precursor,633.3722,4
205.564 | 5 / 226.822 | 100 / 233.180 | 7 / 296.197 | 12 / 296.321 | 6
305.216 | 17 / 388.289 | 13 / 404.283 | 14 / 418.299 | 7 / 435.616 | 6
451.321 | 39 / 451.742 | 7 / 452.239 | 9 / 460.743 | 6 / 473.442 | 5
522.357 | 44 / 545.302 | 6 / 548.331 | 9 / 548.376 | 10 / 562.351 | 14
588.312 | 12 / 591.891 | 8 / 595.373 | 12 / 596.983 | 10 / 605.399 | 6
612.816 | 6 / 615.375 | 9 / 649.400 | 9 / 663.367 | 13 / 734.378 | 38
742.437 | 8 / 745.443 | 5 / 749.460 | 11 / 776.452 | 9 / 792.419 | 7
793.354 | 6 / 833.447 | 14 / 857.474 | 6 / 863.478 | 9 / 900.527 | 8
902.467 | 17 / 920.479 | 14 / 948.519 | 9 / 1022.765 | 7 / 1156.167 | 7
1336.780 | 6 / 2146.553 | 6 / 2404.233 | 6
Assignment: (tmtpro)-WQ(deam)GGVSLSLDK(tmtpro)DIAK(tmtpro) (prob. 95%)
Modified residues: a TMTpro tag on the N-terminus, deamidation on Q2, a TMTpro tag on K11 and a TMTpro tag on K15
Chemical formula: C96[13C]21H191N21[15N]6O33
Mass error: -1.1 ppm
Backbone bonds with an ion: 9 of 14
Protein: Uncharacterized protein (Bd2005, Q6MLK3)
Species: Bdellovibrio bacteriovorus
Precursor neutral mass: 2529.460 Da
Peaks accounted for:
205.564 | 5 "?" / 226.822 | 100 "?" / 233.180 | 7 "?" / 296.197 | 12 "?" / 296.321 | 6 "?"
305.216 | 17 "tag ion" / 388.289 | 13 "?" / 404.283 | 14 "?" / 418.299 | 7 "?" / 435.616 | 6 "?"
451.321 | 39 "y1" / 451.742 | 7 "?" / 452.239 | 9 "?" / 460.743 | 6 "?" / 473.442 | 5 "?"
522.357 | 44 "y2" / 545.302 | 6 "?" / 548.331 | 9 "?" / 548.376 | 10 "?" / 562.351 | 14 "?"
588.312 | 12 "?" / 591.891 | 8 "y5^2" / 595.373 | 12 "?" / 596.983 | 10 "?" / 605.399 | 6 "?"
612.816 | 6 "?" / 615.375 | 9 "?" / 649.400 | 9 "y6^2" / 663.367 | 13 "DK(tmtpro)D internal" / 734.378 | 38 "b4"
742.437 | 8 "?" / 745.443 | 5 "?" / 749.460 | 11 "y8^2" / 776.452 | 9 "LDK(tmtpro)D internal" / 792.419 | 7 "?"
793.354 | 6 "?" / 833.447 | 14 "b5" / 857.474 | 6 "?" / 863.478 | 9 "?" / 900.527 | 8 "?"
902.467 | 17 "b6-18" / 920.479 | 14 "b6" / 948.519 | 9 "b12^2" / 1022.765 | 7 "?" / 1156.167 | 7 "?"
1336.780 | 6 "?" / 2146.553 | 6 "?" / 2404.233 | 6 "?"

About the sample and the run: Protease for the digest: trypsin. Instrument: Orbitrap Fusion Lumos.